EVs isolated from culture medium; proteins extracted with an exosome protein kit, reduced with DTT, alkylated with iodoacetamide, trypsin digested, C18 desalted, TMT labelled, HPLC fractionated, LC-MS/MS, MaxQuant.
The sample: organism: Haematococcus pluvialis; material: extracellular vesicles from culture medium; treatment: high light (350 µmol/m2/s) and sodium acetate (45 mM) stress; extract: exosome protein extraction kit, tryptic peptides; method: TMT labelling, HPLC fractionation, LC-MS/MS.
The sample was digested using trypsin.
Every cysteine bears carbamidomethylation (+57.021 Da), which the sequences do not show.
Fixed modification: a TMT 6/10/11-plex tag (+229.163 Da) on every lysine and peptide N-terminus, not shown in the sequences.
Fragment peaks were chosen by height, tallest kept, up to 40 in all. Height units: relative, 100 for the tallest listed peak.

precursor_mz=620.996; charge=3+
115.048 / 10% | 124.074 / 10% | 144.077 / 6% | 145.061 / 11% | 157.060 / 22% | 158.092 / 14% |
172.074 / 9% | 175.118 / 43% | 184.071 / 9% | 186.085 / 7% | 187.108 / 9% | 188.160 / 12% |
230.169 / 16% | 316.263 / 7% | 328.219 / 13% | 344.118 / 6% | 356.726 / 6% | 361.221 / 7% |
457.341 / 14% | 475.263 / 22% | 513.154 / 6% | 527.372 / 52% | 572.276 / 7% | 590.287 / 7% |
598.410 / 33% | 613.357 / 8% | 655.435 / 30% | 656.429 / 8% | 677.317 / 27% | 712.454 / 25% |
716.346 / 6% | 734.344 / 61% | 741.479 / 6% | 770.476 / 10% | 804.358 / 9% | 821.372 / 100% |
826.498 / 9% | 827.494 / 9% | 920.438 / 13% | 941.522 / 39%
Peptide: LLAAGGGGDVSGSDNSVR
Confidence: 0.90
Mods: only the fixed ones
Explained intensity: 78%
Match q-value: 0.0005
Protein match: Uncharacterized protein (HaLaN_11948, A0A699Z990)
Stretches of unproven order: L1-A3, S16-V17
Peak assignments: 821.37 y8 | 734.34 y7 | 527.37 b3 | 175.12 y1 | 941.52 b9 | 598.41 b4 | 655.44 b5 | 677.32 y6 | 712.45 b6 | 475.26 y4 | 230.17 intact tag | 158.09 y1-NH3 | 920.44 y9 | 145.06 int SG | 115.05 int GG | 187.11 int VS | 827.49 b8 M+1 | 826.50 b8 | 804.36 y8-NH3 | 572.28 y5-H2O | 590.29 y5 | 186.09 int AGG | 361.22 y3